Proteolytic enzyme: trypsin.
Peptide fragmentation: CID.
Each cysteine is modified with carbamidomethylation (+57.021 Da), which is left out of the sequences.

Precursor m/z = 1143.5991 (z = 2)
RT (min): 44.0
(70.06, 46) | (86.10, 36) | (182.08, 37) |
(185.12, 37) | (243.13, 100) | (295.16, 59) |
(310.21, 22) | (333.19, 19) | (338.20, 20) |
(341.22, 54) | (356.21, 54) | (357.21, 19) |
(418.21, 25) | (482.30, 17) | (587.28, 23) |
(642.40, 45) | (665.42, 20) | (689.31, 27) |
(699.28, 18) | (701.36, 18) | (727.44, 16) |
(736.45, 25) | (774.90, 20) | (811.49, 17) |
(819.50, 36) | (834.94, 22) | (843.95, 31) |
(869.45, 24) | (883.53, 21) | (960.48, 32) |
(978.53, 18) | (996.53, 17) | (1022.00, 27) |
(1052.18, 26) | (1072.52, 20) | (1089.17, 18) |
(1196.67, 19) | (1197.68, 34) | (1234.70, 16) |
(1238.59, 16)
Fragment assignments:
- b2, 243.13
- y2, 295.16
- b3, 356.21
- imm(P), 70.06
- y1, 182.08
- imm(L/I), 86.10
- b7, 736.45
- PLV internal, 310.21
- b8, 883.53
- b3-H2O, 338.20
- y11, 1072.52
- b6, 665.42
- b11-H2O, 1196.67
- y6, 701.36
ID: ELIPLVAFMTVAATGATSFALY [0.90]
Calculated monoisotopic mass: 2285.2017 Da
Precursor mass error: -7.9 ppm
Bond coverage: 9 of 21
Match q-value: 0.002
Residues the ladder does not order: E1-L2, P4-V6, M9-V11, A12-A16, T17-A20